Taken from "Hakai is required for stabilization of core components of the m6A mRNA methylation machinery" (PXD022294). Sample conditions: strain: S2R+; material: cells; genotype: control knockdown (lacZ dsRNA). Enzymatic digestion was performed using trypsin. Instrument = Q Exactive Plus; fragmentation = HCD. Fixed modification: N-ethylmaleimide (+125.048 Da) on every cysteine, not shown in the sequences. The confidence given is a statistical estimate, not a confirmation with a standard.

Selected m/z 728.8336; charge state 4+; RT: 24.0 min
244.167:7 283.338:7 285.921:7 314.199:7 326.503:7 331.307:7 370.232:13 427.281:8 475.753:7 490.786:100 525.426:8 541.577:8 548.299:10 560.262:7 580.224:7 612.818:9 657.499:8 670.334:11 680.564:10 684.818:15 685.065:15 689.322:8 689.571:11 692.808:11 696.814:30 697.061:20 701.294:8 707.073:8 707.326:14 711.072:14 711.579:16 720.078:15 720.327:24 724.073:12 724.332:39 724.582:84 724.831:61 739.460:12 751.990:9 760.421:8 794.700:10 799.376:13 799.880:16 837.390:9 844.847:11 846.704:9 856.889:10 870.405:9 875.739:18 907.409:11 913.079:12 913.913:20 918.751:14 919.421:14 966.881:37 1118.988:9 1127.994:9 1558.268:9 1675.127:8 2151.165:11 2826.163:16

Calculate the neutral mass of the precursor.
The expression (m/z − 1.00728) × 4 evaluates to 2911.305 Da.

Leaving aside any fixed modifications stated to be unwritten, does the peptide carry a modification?
No modifications to list.

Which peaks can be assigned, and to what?
| m/z | ion |
|---|---|
| 244.167 | y2 |
| 739.460 | y6 |
| 370.232 | y6^2 |
| 490.786 | y9^2 |
| 548.299 | y10^2 |
| 612.818 | y11^2 |
| 670.334 | y12^2 |
| 799.376 | y14^2 |
| 856.889 | y15^2 |
| 913.913 | y16^2 |
| 794.700 | y21^3 |
| 837.390 | y22^3 |
| 875.739 | y23^3 |
| 918.751 | y24^3 |
| 711.072 | y25^4 |
| 844.847 | b15^2 |
| 966.881 | b17^2 |
| 1118.988 | y20-17^2 |
| 724.332 | precursor-18^4 |
| 724.582 | precursor-17^4 |
| 724.831 | precursor-17^4 iso1 |
| 799.880 | y14^2 iso1 |

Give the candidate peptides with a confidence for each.
#1 ASEDKKPSENNDEEDEDGPSPNKRPK, probability 99%